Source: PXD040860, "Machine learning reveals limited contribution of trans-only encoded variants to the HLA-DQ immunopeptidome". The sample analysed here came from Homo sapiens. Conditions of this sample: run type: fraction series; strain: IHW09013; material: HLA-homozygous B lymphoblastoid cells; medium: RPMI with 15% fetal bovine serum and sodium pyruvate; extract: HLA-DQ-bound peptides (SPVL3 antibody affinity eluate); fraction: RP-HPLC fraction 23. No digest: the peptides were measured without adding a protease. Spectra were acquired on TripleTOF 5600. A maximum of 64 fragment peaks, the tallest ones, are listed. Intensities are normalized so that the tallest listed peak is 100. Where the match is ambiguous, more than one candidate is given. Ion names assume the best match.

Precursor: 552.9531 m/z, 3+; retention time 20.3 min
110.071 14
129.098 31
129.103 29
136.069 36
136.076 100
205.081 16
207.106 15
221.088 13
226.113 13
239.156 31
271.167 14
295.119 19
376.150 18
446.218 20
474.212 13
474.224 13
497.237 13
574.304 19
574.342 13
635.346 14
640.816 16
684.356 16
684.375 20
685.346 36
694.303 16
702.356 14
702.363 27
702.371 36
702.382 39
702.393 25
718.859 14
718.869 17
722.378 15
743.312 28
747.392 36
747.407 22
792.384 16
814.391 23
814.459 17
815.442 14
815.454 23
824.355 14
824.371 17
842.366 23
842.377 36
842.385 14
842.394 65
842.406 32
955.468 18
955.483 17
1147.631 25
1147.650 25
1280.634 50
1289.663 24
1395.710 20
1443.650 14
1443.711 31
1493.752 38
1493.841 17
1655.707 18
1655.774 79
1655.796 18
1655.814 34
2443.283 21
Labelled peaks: 205.08 (y2 +GE), 446.22 (y5 +ALG), 574.30 (y6 +K), 702.38 (y7 +Q), 815.45 (y8 +I), 1289.66 (y13), 718.87 (y14(2+) +F), 1493.75 (y15 +G), 747.39 (y15(2+)), 221.09 (b2 +YG), 743.31 (b7), 842.39 (b8 +V), 955.47 (b9 +I), 1395.71 (b13), 684.38 (y7-H2O), 685.35 (y7-NH3), 824.37 (b8-H2O), 136.08 (immonium Y)
Call: YGFCKGSVIQKALGGE (confident)
Modified residues: none
Chemical formula: C74H117N19O22S
Precursor error: +2.0 ppm
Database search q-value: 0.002
Source protein: Alpha-2-HS-glycoprotein (AHSG, P12763)
Residues: 227-242
Taxon: Bos taurus
Measured neutral mass: 1655.837 Da